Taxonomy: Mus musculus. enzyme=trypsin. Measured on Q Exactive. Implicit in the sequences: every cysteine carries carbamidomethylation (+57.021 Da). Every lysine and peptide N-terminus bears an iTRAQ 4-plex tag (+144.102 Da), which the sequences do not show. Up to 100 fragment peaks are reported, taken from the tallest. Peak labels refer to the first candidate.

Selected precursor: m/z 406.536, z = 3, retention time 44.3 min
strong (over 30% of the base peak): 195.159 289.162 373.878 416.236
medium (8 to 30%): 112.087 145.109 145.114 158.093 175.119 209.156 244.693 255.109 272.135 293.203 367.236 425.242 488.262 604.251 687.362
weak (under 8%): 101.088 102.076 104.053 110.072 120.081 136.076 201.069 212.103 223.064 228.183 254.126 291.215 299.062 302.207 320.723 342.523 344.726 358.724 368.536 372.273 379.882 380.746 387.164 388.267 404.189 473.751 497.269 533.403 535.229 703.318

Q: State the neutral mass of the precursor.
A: (m/z − 1.00728) × 3 = 1216.586 Da.

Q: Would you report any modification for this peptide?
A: Affirmative: phosphorylation on S3.

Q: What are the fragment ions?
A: 175.12: y1 +R | 289.16: y2 +N | 404.19: y3 +D | 535.23: y4 +M | 209.16: b1++ +K | 158.09: y1-NH3 | 272.14: y2-NH3 | 387.16: y3-NH3 | 604.25: y5-H3PO4 | 703.32: y6-H3PO4 | 293.20: b3-H3PO4++ | 358.72: b4-H3PO4++ | 416.24: b5-H3PO4++ | 373.88: p-H3PO4+++ | 104.05: immonium M | 112.09: immonium R-NH3 | 145.11: tag ion

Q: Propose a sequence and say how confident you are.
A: KVS(+79.97)MDNR (confidence 99%)

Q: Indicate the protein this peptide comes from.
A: eIF5-mimic protein 2 (Bzw1, Q9CQC6), residues 208 to 214.